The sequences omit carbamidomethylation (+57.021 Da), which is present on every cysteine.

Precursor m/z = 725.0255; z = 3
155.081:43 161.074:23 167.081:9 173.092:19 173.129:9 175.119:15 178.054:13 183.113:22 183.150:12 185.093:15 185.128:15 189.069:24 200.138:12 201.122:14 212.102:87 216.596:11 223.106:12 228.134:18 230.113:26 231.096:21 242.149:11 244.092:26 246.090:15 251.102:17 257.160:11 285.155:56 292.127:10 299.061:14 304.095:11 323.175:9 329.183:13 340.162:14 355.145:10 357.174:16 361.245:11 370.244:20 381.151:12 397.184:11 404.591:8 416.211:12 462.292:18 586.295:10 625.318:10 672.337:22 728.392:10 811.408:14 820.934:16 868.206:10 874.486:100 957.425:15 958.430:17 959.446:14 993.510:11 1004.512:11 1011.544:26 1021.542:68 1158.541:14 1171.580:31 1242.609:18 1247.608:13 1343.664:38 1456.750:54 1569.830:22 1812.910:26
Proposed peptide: ATGMGDALLTACHPDSITTIK
Estimated probability: 99%
Calculated mass: 2172.0555 Da
Precursor mass error: -0.4 ppm
Cleavages seen: 14 of 20
Fragment assignments:
* 155.081 = b2-H2O
* 161.074 = internal-GM-CO
* 173.092 = b2
* 173.129 = internal-SI-CO
* 183.113 = internal-SI-H2O
* 185.128 = internal-AL
* 189.069 = internal-GM
* 201.122 = internal-SI
* 212.102 = b3-H2O
* 230.113 = b3
* 244.092 = internal-GDA
* 246.090 = internal-GMG
* 304.095 = internal-MGD
* 357.174 = internal-GDAL
* 361.245 = y3
* 462.292 = y4
* 586.295 = y10(2+)
* 672.337 = y12(2+)
* 820.934 = y15(2+)
* 874.486 = y8
* 957.425 = b19(2+)
* 1011.544 = y9
* 1171.580 = y10
* 1242.609 = y11
* 1343.664 = y12
* 1456.750 = y13
* 1569.830 = y14
* 1812.910 = y17

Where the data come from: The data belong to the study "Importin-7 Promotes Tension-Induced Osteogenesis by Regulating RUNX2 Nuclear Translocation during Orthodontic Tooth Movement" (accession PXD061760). Source species: Rattus norvegicus. The sample: material: bone marrow mesenchymal stem cells (lysate); pull-down: IgG control; extract: immunoprecipitate. Protease: trypsin. Instrument for these spectra: Q Exactive. These are deconvoluted peaks, so an ion of higher charge, the precursor included, can appear at its 1+ m/z.